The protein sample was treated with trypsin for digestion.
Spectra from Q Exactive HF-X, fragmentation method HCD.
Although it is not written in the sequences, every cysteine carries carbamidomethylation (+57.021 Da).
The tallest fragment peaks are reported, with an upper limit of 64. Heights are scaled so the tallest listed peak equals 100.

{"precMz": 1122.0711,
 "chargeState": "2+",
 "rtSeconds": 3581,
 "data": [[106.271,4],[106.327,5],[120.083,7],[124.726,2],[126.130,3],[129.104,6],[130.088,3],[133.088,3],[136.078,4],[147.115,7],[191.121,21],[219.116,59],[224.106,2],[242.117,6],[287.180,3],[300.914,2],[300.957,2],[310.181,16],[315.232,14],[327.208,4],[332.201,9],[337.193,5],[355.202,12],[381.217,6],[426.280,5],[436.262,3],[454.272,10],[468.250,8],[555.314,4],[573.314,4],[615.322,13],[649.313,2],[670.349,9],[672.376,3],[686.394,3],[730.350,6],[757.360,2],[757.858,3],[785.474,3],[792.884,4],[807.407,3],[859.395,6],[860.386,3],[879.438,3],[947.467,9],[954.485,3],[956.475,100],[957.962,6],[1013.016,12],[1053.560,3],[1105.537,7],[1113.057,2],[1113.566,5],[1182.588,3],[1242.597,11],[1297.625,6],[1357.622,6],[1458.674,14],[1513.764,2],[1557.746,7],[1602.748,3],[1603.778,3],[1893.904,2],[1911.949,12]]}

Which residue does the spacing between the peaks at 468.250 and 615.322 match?
Gap: 147.072 | Match: phenylalanine (F) | Residue mass: 147.068

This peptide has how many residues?
Residue count: 20.

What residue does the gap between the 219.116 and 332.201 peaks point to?
They sit 113.085 apart, and that matches leucine or isoleucine (L/I) (residue mass 113.084).

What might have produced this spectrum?
AFIPGSLVTDHFVEDFSAYK
Match confidence: 99%

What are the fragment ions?
120.08 immonium F | 129.10 y1-18 | 130.09 y1-17 | 136.08 immonium Y | 147.12 y1 | 191.12 a2 | 219.12 b2 | 224.11 int PGS-18 | 242.12 int PGS | 310.18 y2 | 332.20 b3 | 355.20 int IPGS | 381.22 y3 | 454.27 int PGSLV | 468.25 y4 | 573.31 b6 | 615.32 y5 | 686.39 b7 | 730.35 y6 | 859.40 y7 | 879.44 y15^2 | 947.47 y17-18^2 | 956.48 y17^2 | 1013.02 y18^2 | 1105.54 y9 | 1113.06 parent-18^2 | 1113.57 parent-17^2 | 1242.60 y10 | 1357.62 y11 | 1458.67 y12 | 1557.75 y13 | 1911.95 y17

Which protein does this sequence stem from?
30S ribosomal protein S1 (rpfA, A0A1D2LUN4, Brochothrix thermosphacta), residues 125 to 144.